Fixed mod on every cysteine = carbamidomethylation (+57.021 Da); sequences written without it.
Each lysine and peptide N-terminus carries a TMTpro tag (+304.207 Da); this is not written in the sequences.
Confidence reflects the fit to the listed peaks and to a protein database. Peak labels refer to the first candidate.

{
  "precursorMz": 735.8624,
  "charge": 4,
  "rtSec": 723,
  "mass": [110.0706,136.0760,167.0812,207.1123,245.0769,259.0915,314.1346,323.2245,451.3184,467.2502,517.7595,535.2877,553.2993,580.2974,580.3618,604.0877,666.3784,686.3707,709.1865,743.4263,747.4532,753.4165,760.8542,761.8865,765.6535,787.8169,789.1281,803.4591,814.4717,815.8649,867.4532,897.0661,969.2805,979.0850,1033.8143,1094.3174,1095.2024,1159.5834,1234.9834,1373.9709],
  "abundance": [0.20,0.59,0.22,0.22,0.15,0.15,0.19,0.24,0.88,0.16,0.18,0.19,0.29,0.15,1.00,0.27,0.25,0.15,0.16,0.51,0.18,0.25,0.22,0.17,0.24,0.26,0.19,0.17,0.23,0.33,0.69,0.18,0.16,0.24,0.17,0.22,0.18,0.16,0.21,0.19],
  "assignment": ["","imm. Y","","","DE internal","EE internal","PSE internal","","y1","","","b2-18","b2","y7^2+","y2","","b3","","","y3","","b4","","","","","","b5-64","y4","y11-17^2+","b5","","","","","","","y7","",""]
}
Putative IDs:
  M[Oxidation]TLSNPSELDELMSEEAYEK (highly likely)
Modified residues: oxidation on M1
Formula: C113[13C]14H204N24[15N]4O46S2
Calculated monoisotopic mass: 2939.4277 Da
Intensity explained: 57%
Backbone bonds with an ion: 9 of 19
Taxon: Homo sapiens
Neutral mass: 2939.420 Da
Residues the ladder does not order: M1-T2, P6-M13, S14-E16

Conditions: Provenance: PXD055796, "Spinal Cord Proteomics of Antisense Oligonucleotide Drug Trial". Origin (species): Homo sapiens. Recorded for this sample: run type: fraction series; material: spinal cord tissue; extract: high-pH reversed-phase peptide fraction; fraction: 49. Digestion: trypsin. Tandem mass spectra were obtained on Orbitrap Astral by means of HCD fragmentation.